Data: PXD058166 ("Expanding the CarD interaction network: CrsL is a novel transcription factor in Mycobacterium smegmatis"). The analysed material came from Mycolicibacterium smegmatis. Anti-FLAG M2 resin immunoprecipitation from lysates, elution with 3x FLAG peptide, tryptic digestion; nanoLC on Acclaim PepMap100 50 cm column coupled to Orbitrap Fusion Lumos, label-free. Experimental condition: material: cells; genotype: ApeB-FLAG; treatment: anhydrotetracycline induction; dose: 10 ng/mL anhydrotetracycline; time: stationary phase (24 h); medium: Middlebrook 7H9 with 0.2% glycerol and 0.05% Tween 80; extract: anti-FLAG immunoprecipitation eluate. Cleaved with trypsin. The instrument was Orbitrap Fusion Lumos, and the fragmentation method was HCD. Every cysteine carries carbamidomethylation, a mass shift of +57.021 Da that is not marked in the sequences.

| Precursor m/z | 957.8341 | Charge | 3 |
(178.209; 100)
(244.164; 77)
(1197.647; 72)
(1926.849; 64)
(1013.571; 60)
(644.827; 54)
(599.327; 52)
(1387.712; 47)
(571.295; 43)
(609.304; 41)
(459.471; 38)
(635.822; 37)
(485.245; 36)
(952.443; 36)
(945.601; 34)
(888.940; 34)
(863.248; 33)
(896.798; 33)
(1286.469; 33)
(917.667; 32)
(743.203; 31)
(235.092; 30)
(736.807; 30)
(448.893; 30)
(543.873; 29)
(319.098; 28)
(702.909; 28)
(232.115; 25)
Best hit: GLGTLDREVFEAVAESPSPLLDSLMPK, 60%
Fragment annotation:
m/z 244.164: y2
m/z 1197.647: y11
m/z 1013.571: y9
m/z 644.827: b12^2
m/z 599.327: y11^2
m/z 1387.712: b13
m/z 609.304: b11^2
m/z 635.822: b12-H2O^2